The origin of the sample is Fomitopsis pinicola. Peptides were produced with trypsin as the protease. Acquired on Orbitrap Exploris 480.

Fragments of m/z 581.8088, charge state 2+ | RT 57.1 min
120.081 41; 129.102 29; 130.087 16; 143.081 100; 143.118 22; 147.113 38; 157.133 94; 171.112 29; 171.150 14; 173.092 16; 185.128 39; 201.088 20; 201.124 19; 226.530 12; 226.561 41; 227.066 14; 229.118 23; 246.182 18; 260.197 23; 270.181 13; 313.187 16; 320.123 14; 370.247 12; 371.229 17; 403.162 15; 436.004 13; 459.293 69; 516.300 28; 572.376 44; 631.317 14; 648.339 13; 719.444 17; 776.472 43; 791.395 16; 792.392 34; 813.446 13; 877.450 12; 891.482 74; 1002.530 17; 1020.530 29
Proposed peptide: AAEDGFIAQLK
Certainty: very strong, 99%
Elemental formula: C52H83N13O17
Calculated mass: 1161.6030 Da
Precursor error: +0.1 ppm
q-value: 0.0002
Precursor neutral mass: 1161.603 Da
Stretches of unproven order: E3-D4, A8-Q9
Annotated peaks:
120.081 41 [Imm-F]; 129.102 29 [y1-18]; 130.087 16 [y1-17]; 143.081 100 [b2]; 143.118 22 [?]; 147.113 38 [y1]; 157.133 94 [int(IA-28)]; 171.112 29 [?]; 171.150 14 [?]; 173.092 16 [int(AE-28)]; 185.128 39 [int(IA)]; 201.088 20 [int(AE)]; 201.124 19 [?]; 226.530 12 [?]; 226.561 41 [?]; 227.066 14 [?]; 229.118 23 [?]; 246.182 18 [?]; 260.197 23 [y2]; 270.181 13 [?]; 313.187 16 [int(IAQ)]; 320.123 14 [int(DGF)]; 370.247 12 [y3-18]; 371.229 17 [y3-17]; 403.162 15 [?]; 436.004 13 [?]; 459.293 69 [y4]; 516.300 28 [?]; 572.376 44 [y5]; 631.317 14 [?]; 648.339 13 [?]; 719.444 17 [y6]; 776.472 43 [y7]; 791.395 16 [?]; 792.392 34 [?]; 813.446 13 [?]; 877.450 12 [?]; 891.482 74 [?]; 1002.530 17 [y9-18]; 1020.530 29 [y9]